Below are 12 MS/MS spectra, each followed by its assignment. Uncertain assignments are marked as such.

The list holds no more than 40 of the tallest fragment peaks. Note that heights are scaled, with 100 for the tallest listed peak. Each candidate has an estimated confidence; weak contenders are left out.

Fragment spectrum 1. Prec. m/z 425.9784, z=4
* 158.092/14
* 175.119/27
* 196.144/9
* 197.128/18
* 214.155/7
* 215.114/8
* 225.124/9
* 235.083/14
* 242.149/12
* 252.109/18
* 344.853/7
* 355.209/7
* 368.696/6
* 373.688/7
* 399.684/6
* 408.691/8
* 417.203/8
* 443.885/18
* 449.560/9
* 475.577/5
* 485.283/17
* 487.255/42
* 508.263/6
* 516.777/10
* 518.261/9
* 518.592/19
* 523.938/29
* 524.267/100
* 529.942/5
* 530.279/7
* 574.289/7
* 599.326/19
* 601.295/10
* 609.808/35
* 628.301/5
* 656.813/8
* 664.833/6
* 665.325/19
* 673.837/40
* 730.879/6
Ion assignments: 175.119 y1; 516.777 y7++; 344.853 y7+++; 574.289 y8++; 609.808 y9++; 673.837 y10++; 449.560 y10+++; 487.255 y11+++; 529.942 y12+++; 242.149 b2; 158.092 y1-NH3; 508.263 y7-NH3++; 601.295 y9-NH3++; 664.833 y10-H2O++; 225.124 b2-NH3; 214.155 a2; 530.279 y12+++ isotope
Leading candidate: LQLQADRH[Carbamidomethyl]QEHIR (prob. 35%); or LQLQADRHQEH[Carbamidomethyl]IR (prob. 30%); or LQLQADRHQE[Carbamidomethyl]HIR (prob. 5%)
These differ only in where the modification sits.

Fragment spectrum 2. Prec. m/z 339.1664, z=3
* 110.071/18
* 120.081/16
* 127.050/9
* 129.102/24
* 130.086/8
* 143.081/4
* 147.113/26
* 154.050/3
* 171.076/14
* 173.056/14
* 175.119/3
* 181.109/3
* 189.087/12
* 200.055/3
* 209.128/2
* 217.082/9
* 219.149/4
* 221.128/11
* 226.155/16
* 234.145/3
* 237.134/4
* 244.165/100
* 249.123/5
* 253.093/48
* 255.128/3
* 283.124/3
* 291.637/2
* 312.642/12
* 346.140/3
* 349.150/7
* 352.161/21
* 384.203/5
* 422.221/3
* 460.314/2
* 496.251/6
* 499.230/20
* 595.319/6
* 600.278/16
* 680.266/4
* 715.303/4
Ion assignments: 147.113 y1; 244.165 y2; 496.251 y4; 595.319 y5; 422.221 y7++; 173.056 b2; 129.102 y1-H2O; 130.086 y1-NH3; 226.155 y2-H2O; 189.087 N[Deamidated]T-CO internal; 217.082 N[Deamidated]T internal; 221.128 TF-CO internal; 237.134 VH internal; 249.123 TF internal; 253.093 HD internal; 352.161 VHD internal; 384.203 FVH internal; 499.230 FVHD internal; 110.071 H immonium; 120.081 F immonium
Leading candidate: GN[Deamidated]TFVHDPK (prob. 98%)
Mods: deamidation on N2; Calculated mass: 1014.4771 Da; Precursor error: +0.3 ppm; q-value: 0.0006; Species: Homo sapiens

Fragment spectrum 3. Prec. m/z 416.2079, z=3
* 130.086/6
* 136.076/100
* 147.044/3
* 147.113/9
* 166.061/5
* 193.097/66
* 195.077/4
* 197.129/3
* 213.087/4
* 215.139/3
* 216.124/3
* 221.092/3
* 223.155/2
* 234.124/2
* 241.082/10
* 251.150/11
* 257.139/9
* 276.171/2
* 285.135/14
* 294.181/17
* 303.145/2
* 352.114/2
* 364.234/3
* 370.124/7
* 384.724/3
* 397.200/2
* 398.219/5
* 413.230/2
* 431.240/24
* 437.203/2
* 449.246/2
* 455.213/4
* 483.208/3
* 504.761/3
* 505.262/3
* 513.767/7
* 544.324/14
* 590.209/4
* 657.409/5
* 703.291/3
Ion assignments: 147.113 y1; 294.181 y2; 431.240 y3; 216.124 y3++; 544.324 y4; 657.409 y5; 384.724 y6++; 449.246 y7++; 513.767 y8++; 397.200 y9+++; 221.092 b2; 590.209 b5; 703.291 b6; 130.086 y1-NH3; 276.171 y2-H2O; 413.230 y3-H2O; 504.761 y8-H2O++; 193.097 a2; 213.087 EE[Dehydrated]-CO internal; 223.155 IH-CO internal; 241.082 EE[Dehydrated] internal; 251.150 IH internal; 257.139 HF-CO internal; 285.135 HF internal; 352.114 EEE[Dehydrated]-H2O internal; 364.234 IIH internal; 370.124 EEE[Dehydrated] internal; 398.219 IHF internal; 483.208 EEE[Dehydrated]I internal; 136.076 Y immonium; 505.262 y8-H2O++ isotope
Leading candidate: GYEEE[Dehydrated]IIHFK (prob. 80%); or GYEE[Dehydrated]EIIHFK (prob. 10%)
These differ only in where the modification sits.
Species: Homo sapiens

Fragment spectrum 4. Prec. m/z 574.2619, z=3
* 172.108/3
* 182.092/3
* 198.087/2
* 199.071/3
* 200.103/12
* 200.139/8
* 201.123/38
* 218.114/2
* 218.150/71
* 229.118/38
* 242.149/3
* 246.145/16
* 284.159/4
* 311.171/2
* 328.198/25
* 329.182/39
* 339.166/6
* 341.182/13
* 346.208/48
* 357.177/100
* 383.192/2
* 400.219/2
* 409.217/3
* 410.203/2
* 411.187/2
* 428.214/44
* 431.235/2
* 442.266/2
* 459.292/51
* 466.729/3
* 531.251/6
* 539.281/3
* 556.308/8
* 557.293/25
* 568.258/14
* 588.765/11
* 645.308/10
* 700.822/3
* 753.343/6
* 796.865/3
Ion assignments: 431.235 y4; 409.217 y7++; 466.729 y8++; 531.251 y9++; 588.765 y10++; 645.308 y11++; 753.343 y13++; 796.865 y14++; 700.822 y12-H2O++; 198.087 b2-H2O; 199.071 b2-NH3; 568.258 prec-H2O+++
Leading candidate: QSSQ[Deamidated]LDEDRTEAANR (prob. 85%)
Mods: deamidation on Q4; Calculated mass: 1719.7660 Da; Precursor error: -1.2 ppm; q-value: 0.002; Species: Homo sapiens

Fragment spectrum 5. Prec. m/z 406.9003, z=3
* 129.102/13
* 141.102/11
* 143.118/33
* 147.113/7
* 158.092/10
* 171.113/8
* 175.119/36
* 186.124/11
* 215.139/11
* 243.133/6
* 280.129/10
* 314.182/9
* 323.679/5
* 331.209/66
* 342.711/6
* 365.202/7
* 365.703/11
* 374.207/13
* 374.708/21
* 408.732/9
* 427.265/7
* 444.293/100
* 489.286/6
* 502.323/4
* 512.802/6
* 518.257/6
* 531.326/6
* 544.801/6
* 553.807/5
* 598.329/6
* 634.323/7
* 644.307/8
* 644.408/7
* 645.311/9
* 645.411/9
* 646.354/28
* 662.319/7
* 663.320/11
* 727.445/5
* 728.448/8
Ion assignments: 175.119 y1; 331.209 y3; 444.293 y4; 644.408 y6; 243.133 b2; 662.319 b5; 158.092 y1-NH3; 314.182 y3-NH3; 427.265 y4-NH3; 727.445 y7-CH4SO; 644.307 b5-H2O; 215.139 a2; 634.323 a5; 143.118 LG-CO internal; 171.113 LG internal
Leading candidate: IEK[Carbamidomethyl]M[Oxidation]SILGVR (prob. 60%); or [Carbamidomethyl]-IEKM[Oxidation]SILGVR (prob. 10%)
These differ only in where the modification sits.

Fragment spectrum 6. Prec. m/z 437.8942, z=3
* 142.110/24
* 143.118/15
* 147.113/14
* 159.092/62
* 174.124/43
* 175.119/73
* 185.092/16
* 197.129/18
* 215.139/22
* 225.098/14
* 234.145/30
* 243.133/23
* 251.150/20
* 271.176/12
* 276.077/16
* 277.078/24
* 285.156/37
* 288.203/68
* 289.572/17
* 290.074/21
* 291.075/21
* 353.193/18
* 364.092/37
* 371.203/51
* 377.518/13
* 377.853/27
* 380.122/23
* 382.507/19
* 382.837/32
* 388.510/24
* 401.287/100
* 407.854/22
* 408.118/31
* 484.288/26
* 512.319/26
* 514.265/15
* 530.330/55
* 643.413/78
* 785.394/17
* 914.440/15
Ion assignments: 147.113 y1; 234.145 y2; 371.203 y3; 484.288 y4; 785.394 y6; 914.440 y7; 514.265 y8++; 285.156 b2; 353.193 y3-H2O; 159.092 W immonium
Leading candidate: K[Formyl]QLEDWLHSK (prob. 90%)
Mods: formylation on K1; Calculated mass: 1310.6619 Da; Precursor error: -0.9 ppm; Species: Homo sapiens

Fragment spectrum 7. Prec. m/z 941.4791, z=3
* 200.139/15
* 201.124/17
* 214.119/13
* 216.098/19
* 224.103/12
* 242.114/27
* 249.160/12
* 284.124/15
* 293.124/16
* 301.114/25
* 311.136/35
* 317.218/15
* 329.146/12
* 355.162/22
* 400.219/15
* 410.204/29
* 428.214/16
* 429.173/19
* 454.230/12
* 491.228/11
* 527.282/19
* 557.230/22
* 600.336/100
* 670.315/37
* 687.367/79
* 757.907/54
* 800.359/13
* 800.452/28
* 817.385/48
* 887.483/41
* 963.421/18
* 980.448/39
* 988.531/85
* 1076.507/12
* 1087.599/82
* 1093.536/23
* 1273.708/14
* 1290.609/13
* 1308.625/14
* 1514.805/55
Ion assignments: 317.218 y3; 600.336 y6; 687.367 y7; 800.452 y8; 887.483 y9; 988.531 y10; 1087.599 y11; 1273.708 y13; 1514.805 y16; 757.907 y16++; 301.114 b2; 429.173 b3; 557.230 b4; 670.315 b5; 817.385 b6; 980.448 b7; 1093.536 b8; 1308.625 b10; 800.359 b6-NH3; 963.421 b7-NH3; 1076.507 b8-NH3; 1290.609 b10-H2O; 201.124 IS internal; 216.098 SQ internal; 224.103 PGS-H2O internal; 242.114 PGS internal; 284.124 PGE internal; 329.146 PGSS internal; 355.162 PGEA internal; 428.214 PGSSV internal; 454.230 PGEAV internal; 527.282 PGSSVV internal
Leading candidate: NE[Carbamidomethyl]QQLFYISQPGSSVVTSLSPGEAVK (prob. 60%); or [Carbamidomethyl]-NEQQLFYISQPGSSVVTSLSPGEAVK (prob. 10%)
These differ only in where the modification sits.

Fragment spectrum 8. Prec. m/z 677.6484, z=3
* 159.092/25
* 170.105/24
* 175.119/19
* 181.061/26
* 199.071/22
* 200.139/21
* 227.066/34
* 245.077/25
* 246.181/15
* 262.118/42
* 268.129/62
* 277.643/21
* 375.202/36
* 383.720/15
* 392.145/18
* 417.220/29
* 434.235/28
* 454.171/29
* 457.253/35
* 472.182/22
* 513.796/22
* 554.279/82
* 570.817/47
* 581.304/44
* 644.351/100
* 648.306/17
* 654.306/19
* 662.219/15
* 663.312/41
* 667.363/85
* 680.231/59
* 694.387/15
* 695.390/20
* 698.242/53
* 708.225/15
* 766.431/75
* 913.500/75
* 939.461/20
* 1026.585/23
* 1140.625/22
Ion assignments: 175.119 y1; 417.220 y3; 554.279 y4; 277.643 y4++; 667.363 y5; 766.431 y6; 383.720 y6++; 913.500 y7; 457.253 y7++; 1026.585 y8; 513.796 y8++; 1140.625 y9; 570.817 y9++; 644.351 y10++; 245.077 b2; 375.202 y6-NH3++; 227.066 b2-H2O; 262.118 FN internal; 159.092 W immonium
Leading candidate: EDEN[Ammonia-loss]SWFNLFVIHQNR (prob. 70%)

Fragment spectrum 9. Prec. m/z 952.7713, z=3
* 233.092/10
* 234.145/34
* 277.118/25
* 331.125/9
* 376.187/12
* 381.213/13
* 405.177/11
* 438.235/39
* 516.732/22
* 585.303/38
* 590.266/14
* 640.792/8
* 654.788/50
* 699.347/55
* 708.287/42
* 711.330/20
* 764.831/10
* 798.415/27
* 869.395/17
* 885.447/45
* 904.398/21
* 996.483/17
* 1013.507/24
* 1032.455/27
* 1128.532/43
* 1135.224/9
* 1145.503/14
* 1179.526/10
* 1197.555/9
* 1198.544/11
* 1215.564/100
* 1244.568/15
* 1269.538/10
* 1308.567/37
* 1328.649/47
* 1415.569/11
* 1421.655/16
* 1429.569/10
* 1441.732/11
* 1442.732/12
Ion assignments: 234.145 y2; 381.213 y3; 438.235 y4; 585.303 y5; 699.347 y6; 798.415 y7; 885.447 y8; 1013.507 y9; 1128.532 y10; 1215.564 y11; 1328.649 y12; 1441.732 y13; 1415.569 b11; 708.287 b11++; 764.831 b12++; 996.483 y9-NH3; 1197.555 y11-H2O; 1198.544 y11-NH3; 277.118 FE internal; 331.125 SDQ internal; 405.177 QFE internal; 1442.732 y13 isotope
Leading candidate: YC[Carbamidomethyl]M[Oxidation]GDRP[Oxidation]VQFEILSDQSVNFGFSK (prob. 65%)

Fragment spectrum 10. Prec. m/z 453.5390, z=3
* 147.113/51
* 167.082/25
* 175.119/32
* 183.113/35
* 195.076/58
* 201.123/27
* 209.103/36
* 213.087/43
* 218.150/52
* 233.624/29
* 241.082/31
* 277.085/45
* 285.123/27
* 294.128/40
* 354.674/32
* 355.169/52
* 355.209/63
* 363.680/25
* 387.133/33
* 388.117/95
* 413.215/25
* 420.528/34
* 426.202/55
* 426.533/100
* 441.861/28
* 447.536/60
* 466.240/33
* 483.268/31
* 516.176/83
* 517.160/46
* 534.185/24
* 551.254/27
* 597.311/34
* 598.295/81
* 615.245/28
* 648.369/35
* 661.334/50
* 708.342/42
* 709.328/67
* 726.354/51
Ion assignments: 147.113 y1; 218.150 y2; 355.209 y3; 483.268 y4; 598.295 y5; 726.354 y6; 363.680 y6++; 413.215 y7++; 551.254 y9++; 534.185 b4; 201.123 y2-NH3; 466.240 y4-NH3; 233.624 y4-NH3++; 709.328 y6-NH3; 355.169 y6-NH3++; 241.082 b2-NH3; 387.133 b3-H2O; 388.117 b3-NH3; 516.176 b4-H2O; 517.160 b4-NH3; 615.245 b5-H2O; 447.536 prec-H2O+++; 209.103 HA internal; 277.085 EM[Oxidation] internal
Leading candidate: QEM[Oxidation]EVQN[Deamidated]QHAK (prob. 90%); or QEM[Oxidation]EVQ[Deamidated]NQHAK (prob. 5%)
These differ only in where the modification sits.
Mods: oxidation on M3 and deamidation on N7; Calculated mass: 1357.5932 Da; Precursor error: +1.4 ppm; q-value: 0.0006; Species: Homo sapiens

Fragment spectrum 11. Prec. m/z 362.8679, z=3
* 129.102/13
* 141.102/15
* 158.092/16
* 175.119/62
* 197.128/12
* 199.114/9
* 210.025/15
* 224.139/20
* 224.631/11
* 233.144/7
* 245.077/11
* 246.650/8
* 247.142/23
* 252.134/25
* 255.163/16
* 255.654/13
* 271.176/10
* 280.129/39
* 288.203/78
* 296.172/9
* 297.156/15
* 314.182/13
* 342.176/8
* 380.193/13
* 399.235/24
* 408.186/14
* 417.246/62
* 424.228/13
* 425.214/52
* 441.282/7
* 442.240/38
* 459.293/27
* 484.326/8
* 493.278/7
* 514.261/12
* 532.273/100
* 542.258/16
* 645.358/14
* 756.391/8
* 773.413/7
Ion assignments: 175.119 y1; 288.203 y2; 417.246 y3; 532.273 y4; 645.358 y5; 773.413 y6; 314.182 b2; 442.240 b3; 271.176 y2-NH3; 399.235 y3-H2O; 514.261 y4-H2O; 756.391 y6-NH3; 296.172 b2-H2O; 297.156 b2-NH3; 424.228 b3-H2O; 425.214 b3-NH3; 158.092 a1; 245.077 DE internal
Leading candidate: [Carbamidomethyl]-QKQIDEIR (prob. 60%); or QK[Carbamidomethyl]QIDEIR (prob. 15%)
These differ only in where the modification sits.

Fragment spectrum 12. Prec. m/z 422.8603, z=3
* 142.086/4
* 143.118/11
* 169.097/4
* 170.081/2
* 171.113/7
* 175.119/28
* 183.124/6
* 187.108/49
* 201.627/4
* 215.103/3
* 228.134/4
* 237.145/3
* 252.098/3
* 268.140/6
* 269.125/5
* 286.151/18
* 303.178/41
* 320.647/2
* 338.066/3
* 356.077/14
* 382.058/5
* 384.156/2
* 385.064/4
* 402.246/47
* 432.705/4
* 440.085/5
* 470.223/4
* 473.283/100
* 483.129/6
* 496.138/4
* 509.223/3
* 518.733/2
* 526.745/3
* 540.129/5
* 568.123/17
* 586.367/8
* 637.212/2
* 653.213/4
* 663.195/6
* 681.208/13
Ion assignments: 175.119 y1; 303.178 y2; 402.246 y3; 201.627 y3++; 473.283 y4; 237.145 y4++; 586.367 y5; 215.103 b2; 568.123 b5; 681.208 b6; 286.151 y2-NH3; 663.195 b6-H2O; 187.108 a2; 540.129 a5; 653.213 a6; 143.118 AV-CO internal; 171.113 AV internal; 228.134 VQ internal
Leading candidate: DVNGELIAVQR, carrying an iron(III) ion in place of three protons (+52.911 Da) at an undetermined site (prob. 90%)
Species: Homo sapiens

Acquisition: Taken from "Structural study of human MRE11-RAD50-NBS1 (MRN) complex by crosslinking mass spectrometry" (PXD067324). The sample is from Homo sapiens. Peptides were generated by digestion with trypsin. Note that the instrument was Orbitrap Exploris 480. Peaks come from MaxQuant's processed lists, in which most multiply charged fragments are given as 1+.